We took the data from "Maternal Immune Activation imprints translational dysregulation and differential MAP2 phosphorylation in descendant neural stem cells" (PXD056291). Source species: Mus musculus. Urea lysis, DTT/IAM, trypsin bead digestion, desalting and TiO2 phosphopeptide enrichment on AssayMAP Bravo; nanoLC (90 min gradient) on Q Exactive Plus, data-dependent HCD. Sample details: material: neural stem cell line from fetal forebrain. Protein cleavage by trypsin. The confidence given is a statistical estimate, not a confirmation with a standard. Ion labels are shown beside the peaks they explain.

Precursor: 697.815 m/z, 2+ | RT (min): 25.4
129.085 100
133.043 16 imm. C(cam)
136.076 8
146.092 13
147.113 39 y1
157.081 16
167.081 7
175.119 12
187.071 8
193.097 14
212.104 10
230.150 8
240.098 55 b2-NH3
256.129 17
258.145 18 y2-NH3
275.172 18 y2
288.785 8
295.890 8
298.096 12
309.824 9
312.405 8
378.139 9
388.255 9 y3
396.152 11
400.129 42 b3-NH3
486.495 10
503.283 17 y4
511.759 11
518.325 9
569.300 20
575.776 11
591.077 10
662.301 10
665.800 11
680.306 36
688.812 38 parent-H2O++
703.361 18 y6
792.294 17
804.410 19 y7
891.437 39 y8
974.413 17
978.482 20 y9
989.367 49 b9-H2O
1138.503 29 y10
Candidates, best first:
- QQC(cam)SSTAEDLQK [very strong]
Modifications: carbamidomethylation on C3 | Chemical formula: C54H91N17O24S | Matched intensity: 49% | Backbone bonds with an ion: 9 of 11 | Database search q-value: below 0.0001 | Protein: Ecotropic viral integration site 5 like (Evi5l, H3BKQ3) | Position in protein: 435-446 | Species: Mus musculus | Order not shown by the fragments: A7-E8